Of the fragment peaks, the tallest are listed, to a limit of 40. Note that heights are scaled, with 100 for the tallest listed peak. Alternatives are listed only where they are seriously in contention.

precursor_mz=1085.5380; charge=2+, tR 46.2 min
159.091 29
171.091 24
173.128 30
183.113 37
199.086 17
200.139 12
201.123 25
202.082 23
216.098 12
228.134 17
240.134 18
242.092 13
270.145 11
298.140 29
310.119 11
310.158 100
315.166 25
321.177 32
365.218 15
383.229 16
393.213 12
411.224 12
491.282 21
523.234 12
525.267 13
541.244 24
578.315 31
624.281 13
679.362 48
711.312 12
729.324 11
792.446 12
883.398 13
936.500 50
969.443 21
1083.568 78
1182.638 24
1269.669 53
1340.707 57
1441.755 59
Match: STGEK[+226.0776]TASVFGSITSGISSK
Probability correct: 90%
Monoisotopic mass: 2169.0623 Da
Error: -0.4 ppm
Intensity explained: 59%
Bonds covered: 11 of 19
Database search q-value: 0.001
Peak annotations: internal SI-28 at 173.128, internal SI-18 at 183.113, internal SI at 201.123, y3 at 321.177, y5 at 491.282, internal GEK[+226.0776]-18 at 523.234, internal GEK[+226.0776] at 541.244, y6 at 578.315, y7 at 679.362, b5-18 at 711.312, b5 at 729.324, y8 at 792.446, b7-18 at 883.398, y10 at 936.500, y11 at 1083.568, y12 at 1182.638, y13 at 1269.669, y14 at 1340.707, y15 at 1441.755

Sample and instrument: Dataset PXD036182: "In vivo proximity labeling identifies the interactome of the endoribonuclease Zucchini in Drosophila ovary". The sample analysed here came from Drosophila melanogaster. Ovaries lysed in SDS, acetone precipitated, urea denatured, reduced, alkylated, trypsin digested; biotinylated peptides enriched on streptavidin beads and eluted with acetonitrile/TFA; label-free LC-MS/MS on Orbitrap Eclipse. Digest: trypsin. MS instrument: Orbitrap Eclipse | fragmentation: HCD.